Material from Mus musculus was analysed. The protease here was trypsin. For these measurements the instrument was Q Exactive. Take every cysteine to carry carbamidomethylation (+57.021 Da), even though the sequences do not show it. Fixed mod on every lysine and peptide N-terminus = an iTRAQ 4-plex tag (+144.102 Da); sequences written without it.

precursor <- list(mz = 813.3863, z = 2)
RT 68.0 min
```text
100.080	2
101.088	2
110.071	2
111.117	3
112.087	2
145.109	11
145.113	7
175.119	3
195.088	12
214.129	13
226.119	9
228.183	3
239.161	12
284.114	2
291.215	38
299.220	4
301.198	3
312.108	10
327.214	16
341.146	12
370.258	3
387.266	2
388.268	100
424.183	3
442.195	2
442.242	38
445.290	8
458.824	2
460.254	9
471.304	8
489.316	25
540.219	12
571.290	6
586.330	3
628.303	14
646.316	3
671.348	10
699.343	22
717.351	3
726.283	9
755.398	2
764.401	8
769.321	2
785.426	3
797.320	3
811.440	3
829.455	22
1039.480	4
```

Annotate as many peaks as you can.
y1 +K (291.215), y2 +P (388.268), y3 +T (489.316), y6 +PQD (829.455), b1 +S[Phospho] (312.108), b3 +LD (540.219), b5 +EG (726.283), b6 +A (797.320), y2-H2O (370.258), y3-H2O (471.304), y4-H2O (586.330), y6-H2O (811.440), b2-H3PO4 (327.214), b3-H3PO4 (442.242), b4-H3PO4 (571.290), b5-H3PO4 (628.303), b6-H3PO4 (699.343), b9-H3PO4 (1039.480), a1 (284.114), a6 (769.321), prec-H3PO4²⁺ (764.401), internal-PQ (226.119), internal-PQD (341.146), internal-PQDT (442.195), whole tag (145.109)

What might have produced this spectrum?
  S[Phospho]LDEGAPQDTPK [99%]

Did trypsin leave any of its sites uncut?
None were missed.

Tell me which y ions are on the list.
y1, y2, y3 and y6.